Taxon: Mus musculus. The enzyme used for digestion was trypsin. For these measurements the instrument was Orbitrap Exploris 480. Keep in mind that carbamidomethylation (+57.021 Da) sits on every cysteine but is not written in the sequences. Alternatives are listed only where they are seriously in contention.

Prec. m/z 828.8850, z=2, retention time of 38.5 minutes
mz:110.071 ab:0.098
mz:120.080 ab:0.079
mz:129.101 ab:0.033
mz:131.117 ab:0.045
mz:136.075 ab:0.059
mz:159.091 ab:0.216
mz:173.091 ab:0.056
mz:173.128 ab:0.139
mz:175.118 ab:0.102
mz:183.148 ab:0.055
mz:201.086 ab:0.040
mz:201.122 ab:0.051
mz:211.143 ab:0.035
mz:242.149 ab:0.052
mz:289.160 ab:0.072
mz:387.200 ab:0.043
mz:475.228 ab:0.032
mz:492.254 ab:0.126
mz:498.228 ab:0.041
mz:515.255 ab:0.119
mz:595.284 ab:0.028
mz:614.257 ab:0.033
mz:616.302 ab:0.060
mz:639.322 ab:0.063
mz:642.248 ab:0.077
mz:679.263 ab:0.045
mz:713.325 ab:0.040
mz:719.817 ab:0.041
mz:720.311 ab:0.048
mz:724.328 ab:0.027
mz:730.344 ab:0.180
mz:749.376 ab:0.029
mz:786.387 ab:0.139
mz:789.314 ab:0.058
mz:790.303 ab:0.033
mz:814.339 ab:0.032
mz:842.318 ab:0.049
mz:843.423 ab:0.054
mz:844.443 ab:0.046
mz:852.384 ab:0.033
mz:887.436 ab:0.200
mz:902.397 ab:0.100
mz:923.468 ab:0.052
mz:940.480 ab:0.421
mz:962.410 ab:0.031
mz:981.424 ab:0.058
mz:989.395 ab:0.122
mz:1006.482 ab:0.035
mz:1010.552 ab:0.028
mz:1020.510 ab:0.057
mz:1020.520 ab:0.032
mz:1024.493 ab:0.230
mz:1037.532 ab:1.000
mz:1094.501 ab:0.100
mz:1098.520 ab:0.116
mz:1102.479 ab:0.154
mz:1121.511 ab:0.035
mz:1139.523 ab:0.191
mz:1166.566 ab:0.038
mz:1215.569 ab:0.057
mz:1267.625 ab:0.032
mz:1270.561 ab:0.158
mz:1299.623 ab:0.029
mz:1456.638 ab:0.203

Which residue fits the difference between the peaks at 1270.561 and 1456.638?
A difference of 186.077 is observed; it matches tryptophan (W), residue mass 186.079.

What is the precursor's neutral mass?
Take the m/z, subtract 1.00728, multiply what remains by 2, and you get 1655.755 Da.

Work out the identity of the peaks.
110.071 is immonium H; 120.080 is immonium F; 136.075 is immonium Y; 159.091 is immonium W; 173.128 is a_2+; 175.118 is y_1+; 201.122 is b_2+; 387.200 is b_3+; 475.228 is y_4-NH3+; 492.254 is y_4+; 639.322 is y_5+; 719.817 is y_11-H2O++; 720.311 is y_11-NH3++; 786.387 is y_6+; 887.436 is y_7+; 1006.482 is y_8-H2O+; 1024.493 is y_8+; 1121.511 is y_9-H2O+; 1139.523 is y_9+; 1270.561 is y_10+; 1456.638 is y_11+

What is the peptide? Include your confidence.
{"TVWMDHTFFPGYR": "99%"}

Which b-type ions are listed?
b2 and b3.

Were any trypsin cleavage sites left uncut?
The peptide contains none.

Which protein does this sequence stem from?
Xanthine dehydrogenase/oxidase (Xdh, Q00519), residues 384 to 396.